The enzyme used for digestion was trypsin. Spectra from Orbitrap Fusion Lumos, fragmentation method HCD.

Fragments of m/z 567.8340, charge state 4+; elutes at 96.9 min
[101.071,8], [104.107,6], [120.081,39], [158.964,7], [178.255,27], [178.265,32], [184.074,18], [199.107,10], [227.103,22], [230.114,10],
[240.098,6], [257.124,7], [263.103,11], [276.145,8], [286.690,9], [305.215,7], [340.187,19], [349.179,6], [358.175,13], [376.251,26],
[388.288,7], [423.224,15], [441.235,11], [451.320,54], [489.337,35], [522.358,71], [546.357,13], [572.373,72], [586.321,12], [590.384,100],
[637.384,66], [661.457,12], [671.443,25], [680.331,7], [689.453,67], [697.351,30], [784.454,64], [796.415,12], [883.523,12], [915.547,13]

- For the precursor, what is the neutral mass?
  The neutral mass is 2267.307 Da, from (m/z − 1.00728) × 4.

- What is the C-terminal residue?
  K, that is, lysine.

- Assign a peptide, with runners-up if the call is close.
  {"(+304.21)-ALTVPELTQQVFDAK(+304.21)": 0.99}

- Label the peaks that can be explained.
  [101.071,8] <Q immonium>, [104.107,6] <?>, [120.081,39] <F immonium>, [158.964,7] <?>, [178.255,27] <?>, [178.265,32] <?>, [184.074,18] <?>, [199.107,10] <int. PE-CO>, [227.103,22] <int. PE>, [230.114,10] <int. TQ>,
[240.098,6] <?>, [257.124,7] <int. QQ>, [263.103,11] <int. FD>, [276.145,8] <?>, [286.690,9] <?>, [305.215,7] <tag ion>, [340.187,19] <int. PEL>, [349.179,6] <?>, [358.175,13] <int. TQQ>, [376.251,26] <b1+>,
[388.288,7] <?>, [423.224,15] <?>, [441.235,11] <int. PELT>, [451.320,54] <y1+>, [489.337,35] <b2+>, [522.358,71] <y2+>, [546.357,13] <?>, [572.373,72] <b3-H2O+>, [586.321,12] <?>, [590.384,100] <b3+>,
[637.384,66] <y3+>, [661.457,12] <a4+>, [671.443,25] <b4-H2O+>, [680.331,7] <?>, [689.453,67] <b4+>, [697.351,30] <int. PELTQQ>, [784.454,64] <y4+>, [796.415,12] <?>, [883.523,12] <y5+>, [915.547,13] <b6+>

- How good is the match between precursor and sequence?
  The calculated value is m/z 567.8328, and the resulting error is +2.1 ppm.

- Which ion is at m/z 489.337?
  The peak at m/z 489.337 comes from b2+, that is, the first 2 residues (AL), charge 1+.

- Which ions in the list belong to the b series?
  b1, b2, b3, b4 and b6.